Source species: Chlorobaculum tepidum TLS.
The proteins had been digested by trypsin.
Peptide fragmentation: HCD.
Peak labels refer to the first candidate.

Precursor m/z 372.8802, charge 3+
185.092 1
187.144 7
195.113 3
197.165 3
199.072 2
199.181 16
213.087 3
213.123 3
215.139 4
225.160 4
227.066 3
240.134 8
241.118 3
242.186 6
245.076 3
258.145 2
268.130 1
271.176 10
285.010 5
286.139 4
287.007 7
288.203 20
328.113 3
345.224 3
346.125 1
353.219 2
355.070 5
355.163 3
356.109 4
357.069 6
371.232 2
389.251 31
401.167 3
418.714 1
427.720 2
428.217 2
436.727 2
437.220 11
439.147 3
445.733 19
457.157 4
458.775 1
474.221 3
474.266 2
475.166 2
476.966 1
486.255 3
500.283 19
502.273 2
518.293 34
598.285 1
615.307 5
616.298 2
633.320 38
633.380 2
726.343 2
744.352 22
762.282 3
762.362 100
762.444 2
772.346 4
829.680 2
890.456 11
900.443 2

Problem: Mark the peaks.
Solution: 762.362 y(6); 633.320 y(5); 518.293 y(4); 389.251 y(3); 744.352 y(6)-H2O; 288.203 y(2); 445.733 y(7)++; 500.283 y(4)-H2O; 199.181 a(2); 890.456 y(7); 437.220 y(7)-NH3++; 271.176 y(2)-NH3; 240.134 int KE-H2O; 187.144 int TL-CO; 242.186 int LK; 615.307 y(5)-H2O; 215.139 int TL; 328.113 int DET-H2O; 227.066 int ED-H2O; 245.076 int ED; 486.255 int LKED; 436.727 y(7)-H2O++; 502.273 y(8)++; 353.219 int LKE-H2O; 616.298 y(5)-NH3; 258.145 int KE; 371.232 int LKE; 475.166 int EDET; 346.125 int DET

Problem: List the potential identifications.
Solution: LLKEDETLR (0.99)

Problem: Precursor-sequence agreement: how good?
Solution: The calculated value is m/z 372.8802, and the resulting error is +0.1 ppm.

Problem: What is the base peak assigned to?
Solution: Identity of m/z 762.362: y(6) - the last 6 residues (EDETLR), charge 1+.